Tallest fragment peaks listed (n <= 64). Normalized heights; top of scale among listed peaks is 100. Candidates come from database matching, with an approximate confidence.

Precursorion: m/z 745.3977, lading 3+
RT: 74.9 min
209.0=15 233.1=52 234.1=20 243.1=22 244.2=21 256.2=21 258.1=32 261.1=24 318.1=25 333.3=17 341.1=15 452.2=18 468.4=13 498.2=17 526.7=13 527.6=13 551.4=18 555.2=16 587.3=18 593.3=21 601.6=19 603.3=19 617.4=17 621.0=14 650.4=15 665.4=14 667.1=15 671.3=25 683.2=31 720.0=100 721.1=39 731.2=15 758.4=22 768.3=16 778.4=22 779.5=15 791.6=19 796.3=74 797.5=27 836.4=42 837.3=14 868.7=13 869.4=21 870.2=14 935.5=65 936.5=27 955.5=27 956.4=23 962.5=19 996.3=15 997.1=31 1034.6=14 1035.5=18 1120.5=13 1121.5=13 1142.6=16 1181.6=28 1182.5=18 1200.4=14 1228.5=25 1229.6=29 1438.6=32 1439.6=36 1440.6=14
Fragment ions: 452.2 (y4) | 836.4 (y8) | 935.5 (y9) | 468.4 (y9++) | 1034.6 (y10) | 1181.6 (y11) | 671.3 (y12++) | 1438.6 (y13) | 720.0 (y13++) | 243.1 (b2) | 683.2 (b7) | 796.3 (b8) | 1200.4 (b11) | 778.4 (b8-H2O) | 650.4 (y6 or b12++) | 996.3 (b19++ or y19++) | 797.5 (b8 iso1) | 837.3 (y8 iso1) | 936.5 (y9 iso1) | 1439.6 (y13 iso1)
Assignment: KNPAANSIPC[+57.0215]FVVDAVVHAPK, very strong
PTMs: carbamidomethylation on C10; Chemical formula: C100H160N28O28S; Calculated monoisotopic mass: 2233.1678 Da; Mass error: +1.6 ppm; Backbone bonds with an ion: 9 of 20; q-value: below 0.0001; From protein: Glutaconate CoA-transferase subunit A (gctA, D6GTN1); Protein positions: 223-243

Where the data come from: Organism of origin: Filifactor alocis. The sample: material: cells; medium: fastidious anaerobe agar; time: 3 days; extract: tryptic digest (PreOmics iST). The peptides come from proteins digested with trypsin. Fragment spectra were generated by HCD and measured on Orbitrap Fusion. Fragment tolerance: 0.5 m/z.